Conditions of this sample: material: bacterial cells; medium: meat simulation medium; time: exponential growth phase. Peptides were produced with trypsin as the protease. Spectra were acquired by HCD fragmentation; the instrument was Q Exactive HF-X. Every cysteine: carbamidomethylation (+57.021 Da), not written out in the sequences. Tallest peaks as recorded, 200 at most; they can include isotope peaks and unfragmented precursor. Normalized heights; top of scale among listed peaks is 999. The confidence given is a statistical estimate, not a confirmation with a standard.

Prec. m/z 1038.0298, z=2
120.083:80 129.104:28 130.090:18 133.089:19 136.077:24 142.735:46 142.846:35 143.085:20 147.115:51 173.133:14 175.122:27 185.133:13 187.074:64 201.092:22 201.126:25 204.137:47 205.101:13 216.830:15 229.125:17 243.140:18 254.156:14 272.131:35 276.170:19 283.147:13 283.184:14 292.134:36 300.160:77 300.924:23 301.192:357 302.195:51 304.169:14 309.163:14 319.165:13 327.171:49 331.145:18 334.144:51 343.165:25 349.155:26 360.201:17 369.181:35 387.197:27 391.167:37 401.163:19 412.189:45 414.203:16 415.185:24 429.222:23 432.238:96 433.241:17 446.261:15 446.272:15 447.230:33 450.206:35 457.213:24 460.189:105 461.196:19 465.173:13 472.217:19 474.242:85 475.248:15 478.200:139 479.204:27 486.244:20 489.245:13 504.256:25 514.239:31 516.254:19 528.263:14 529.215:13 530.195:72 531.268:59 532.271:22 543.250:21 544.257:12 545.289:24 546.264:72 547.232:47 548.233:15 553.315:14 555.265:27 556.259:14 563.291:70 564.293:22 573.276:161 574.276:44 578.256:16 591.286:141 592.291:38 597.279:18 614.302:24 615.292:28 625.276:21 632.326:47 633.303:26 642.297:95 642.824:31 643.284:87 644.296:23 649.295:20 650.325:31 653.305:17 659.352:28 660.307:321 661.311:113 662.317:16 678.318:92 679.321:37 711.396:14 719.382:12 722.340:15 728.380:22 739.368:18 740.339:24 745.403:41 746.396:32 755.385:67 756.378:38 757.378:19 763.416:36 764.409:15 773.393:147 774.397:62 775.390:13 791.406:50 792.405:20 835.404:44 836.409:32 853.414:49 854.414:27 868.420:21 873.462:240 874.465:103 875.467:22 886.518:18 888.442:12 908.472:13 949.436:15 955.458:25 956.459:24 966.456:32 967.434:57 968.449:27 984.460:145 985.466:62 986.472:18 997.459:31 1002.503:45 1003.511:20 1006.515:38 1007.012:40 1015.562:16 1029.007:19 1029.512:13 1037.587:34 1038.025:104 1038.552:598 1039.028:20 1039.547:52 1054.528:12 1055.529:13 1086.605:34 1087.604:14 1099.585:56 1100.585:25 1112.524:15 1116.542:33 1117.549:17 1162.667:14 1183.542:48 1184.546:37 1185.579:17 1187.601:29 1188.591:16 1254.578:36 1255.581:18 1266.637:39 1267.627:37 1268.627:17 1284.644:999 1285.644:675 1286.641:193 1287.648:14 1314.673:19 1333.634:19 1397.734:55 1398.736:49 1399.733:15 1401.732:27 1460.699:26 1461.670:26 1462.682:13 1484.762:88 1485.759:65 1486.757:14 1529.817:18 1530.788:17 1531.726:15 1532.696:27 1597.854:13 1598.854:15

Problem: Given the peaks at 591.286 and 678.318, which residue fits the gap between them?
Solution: Measured gap 87.032 versus residue mass 87.032: a match to serine (S).

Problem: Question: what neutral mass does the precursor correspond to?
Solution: The value is 2074.045 Da, the product of (m/z − 1.00728) and 2.

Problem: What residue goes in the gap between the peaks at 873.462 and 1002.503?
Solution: Between the peaks lies a gap of 129.041, matching glutamate (E), for which the residue mass is 129.043.

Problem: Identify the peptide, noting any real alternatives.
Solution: SGFGELSIPANEPGSSIMPGK [99%]

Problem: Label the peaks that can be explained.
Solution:
147.115: y1 +K
204.137: y2 +G
301.192: y3 +P
432.238: y4 +M
719.382: y7 +SSI
873.462: y9 +PG
1002.503: y10 +E
1116.542: y11 +N
1284.644: y13 +PA
642.824: y13^2+
1397.734: y14 +I
1484.762: y15 +S
1597.854: y16 +L
292.134: b3 +SGF
349.155: b4 +G
478.200: b5 +E
591.286: b6 +L
678.318: b7 +S
791.406: b8 +I
129.104: y1-H2O
130.090: y1-NH3
1266.637: y13-H2O
331.145: b4-H2O
460.189: b5-H2O
573.276: b6-H2O
660.307: b7-H2O
773.393: b8-H2O
1055.529: b11-H2O
450.206: a5
563.291: a6
650.325: a7
1038.025: p^2+
173.133: internal LS-CO
187.074: internal GE
201.126: internal LS
205.101: internal GF
243.140: internal EL
300.160: internal GEL
334.144: internal FGE
391.167: internal GFGE
412.189: internal PANE
429.222: internal SIMP
447.230: internal FGEL
120.083: imm. F
302.195: y3 isotope
433.241: y4 isotope
461.196: b5-H2O isotope
479.204: b5 isotope
564.293: a6 isotope
574.276: b6-H2O isotope
592.291: b6 isotope
661.311: b7-H2O isotope
662.317: b7-H2O 2nd isotope
679.321: b7 isotope
774.397: b8-H2O isotope
792.405: b8 isotope
874.465: y9 isotope
875.467: y9 2nd isotope
1003.511: y10 isotope
1117.549: y11 isotope
1285.644: y13 isotope
1286.641: y13 2nd isotope
1287.648: y13 3rd isotope
1398.736: y14 isotope
1399.733: y14 2nd isotope
1485.759: y15 isotope
1486.757: y15 2nd isotope
1598.854: y16 isotope

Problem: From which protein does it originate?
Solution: Fumarate hydratase class II (fumC, A0A2X0QJE4, Brochothrix thermosphacta), residues 298 to 318.

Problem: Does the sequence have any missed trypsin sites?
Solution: No missed sites.